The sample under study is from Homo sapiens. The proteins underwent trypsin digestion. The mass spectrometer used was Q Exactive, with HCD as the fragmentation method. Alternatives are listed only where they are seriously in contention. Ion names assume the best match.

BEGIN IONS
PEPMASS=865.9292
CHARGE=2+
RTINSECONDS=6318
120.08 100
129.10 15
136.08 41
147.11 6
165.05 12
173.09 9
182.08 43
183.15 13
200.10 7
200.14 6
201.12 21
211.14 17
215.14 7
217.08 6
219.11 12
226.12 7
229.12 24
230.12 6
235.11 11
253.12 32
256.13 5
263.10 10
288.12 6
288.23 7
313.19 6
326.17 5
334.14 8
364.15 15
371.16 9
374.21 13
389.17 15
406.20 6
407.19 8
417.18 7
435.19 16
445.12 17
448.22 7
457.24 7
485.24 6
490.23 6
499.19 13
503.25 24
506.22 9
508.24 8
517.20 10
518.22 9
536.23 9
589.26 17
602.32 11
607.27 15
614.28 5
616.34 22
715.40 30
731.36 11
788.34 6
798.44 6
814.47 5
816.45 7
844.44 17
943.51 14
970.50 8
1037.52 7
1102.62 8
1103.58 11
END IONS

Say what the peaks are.
- 120.08: imm. F
- 136.08: imm. Y
- 182.08: y1
- 201.12: a2
- 229.12: b2
- 235.11: y2-H2O
- 253.12: y2
- 288.12: internal ATD
- 326.17: b3
- 334.14: internal DFA
- 364.15: internal TDF
- 374.21: internal PLY
- 389.17: internal TATD
- 406.20: internal LYE
- 435.19: internal ATDF
- 503.25: internal EPLY
- 602.32: b5
- 616.34: internal PLYEL
- 715.40: internal PLYELV
- 731.36: b6
- 788.34: y7
- 816.45: a7
- 844.44: b7
- 943.51: b8

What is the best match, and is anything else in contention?
VEPLYELVTATDFAY, confident, 99%